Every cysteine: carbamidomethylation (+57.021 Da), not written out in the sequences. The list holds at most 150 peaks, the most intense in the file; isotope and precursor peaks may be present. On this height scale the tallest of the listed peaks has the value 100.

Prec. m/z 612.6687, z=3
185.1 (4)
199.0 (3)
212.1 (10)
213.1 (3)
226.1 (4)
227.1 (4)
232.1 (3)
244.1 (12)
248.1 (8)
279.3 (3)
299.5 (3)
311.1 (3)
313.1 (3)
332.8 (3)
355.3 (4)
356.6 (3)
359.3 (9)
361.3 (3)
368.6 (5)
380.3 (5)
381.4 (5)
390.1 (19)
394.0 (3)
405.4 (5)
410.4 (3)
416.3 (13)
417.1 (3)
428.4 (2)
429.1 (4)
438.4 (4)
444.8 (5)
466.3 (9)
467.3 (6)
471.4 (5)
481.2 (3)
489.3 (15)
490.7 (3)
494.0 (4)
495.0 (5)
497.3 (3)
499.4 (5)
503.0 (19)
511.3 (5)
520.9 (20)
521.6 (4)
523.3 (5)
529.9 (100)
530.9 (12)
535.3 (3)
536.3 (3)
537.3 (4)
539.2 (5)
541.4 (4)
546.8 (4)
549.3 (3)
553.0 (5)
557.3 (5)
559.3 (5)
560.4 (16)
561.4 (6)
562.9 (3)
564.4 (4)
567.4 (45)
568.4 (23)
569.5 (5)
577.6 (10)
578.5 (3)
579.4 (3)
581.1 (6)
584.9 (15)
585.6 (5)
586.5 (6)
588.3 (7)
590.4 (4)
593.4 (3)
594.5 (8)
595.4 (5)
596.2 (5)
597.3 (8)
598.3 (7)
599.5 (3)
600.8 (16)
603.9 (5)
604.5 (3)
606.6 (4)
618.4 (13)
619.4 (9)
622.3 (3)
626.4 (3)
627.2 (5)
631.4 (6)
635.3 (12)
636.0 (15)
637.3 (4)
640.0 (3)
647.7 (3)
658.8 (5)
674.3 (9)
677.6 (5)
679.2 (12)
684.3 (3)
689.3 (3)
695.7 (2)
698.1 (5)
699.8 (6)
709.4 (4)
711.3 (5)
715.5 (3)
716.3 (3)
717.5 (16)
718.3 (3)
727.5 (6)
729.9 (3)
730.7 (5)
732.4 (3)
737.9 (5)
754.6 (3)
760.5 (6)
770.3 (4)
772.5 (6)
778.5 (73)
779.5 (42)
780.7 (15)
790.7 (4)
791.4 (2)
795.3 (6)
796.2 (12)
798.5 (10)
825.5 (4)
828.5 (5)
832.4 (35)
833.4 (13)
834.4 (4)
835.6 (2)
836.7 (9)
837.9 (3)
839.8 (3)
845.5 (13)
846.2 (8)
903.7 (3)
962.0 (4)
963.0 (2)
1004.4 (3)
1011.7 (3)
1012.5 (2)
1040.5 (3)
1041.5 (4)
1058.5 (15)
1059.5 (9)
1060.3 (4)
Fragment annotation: 248.1 -> y_2 +TK, 361.3 -> y_3 +L, 489.3 -> y_4 +Q, 618.4 -> y_5 +E, 717.5 -> y_6 +V, 359.3 -> y_6++, 832.4 -> y_7 +D, 1058.5 -> y_9 +PE, 529.9 -> y_9++, 635.3 -> y_11++ +PN, 466.3 -> b_4, 567.4 -> b_5 +T, 778.5 -> b_7 +PN, 503.0 -> b_9++ +PE, 560.4 -> b_10++ +D, 674.3 -> b_12++ +VE, 845.5 -> b_15++ +QLT, 520.9 -> y_9-H2O++, 600.8 -> b_11-H2O++, 226.1 -> a_2, 718.3 -> y_6 isotope, 779.5 -> b_7 isotope, 833.4 -> y_7 isotope, 1059.5 -> y_9 isotope
Best match: RPVLTPNPEDVEQLTK
Estimated probability: 0.99
Mods: none | Backbone bonds with an ion: 10 of 15 | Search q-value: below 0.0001 | Order not shown by the fragments: R1-L4, P6-N7, P8-E9

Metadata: The sample under study is from Cutibacterium granulosum DSM 20700. For digestion, trypsin was used. Which instrument and fragmentation? Orbitrap Fusion Lumos and CID. The fragment scans are low resolution (about ±0.5 m/z).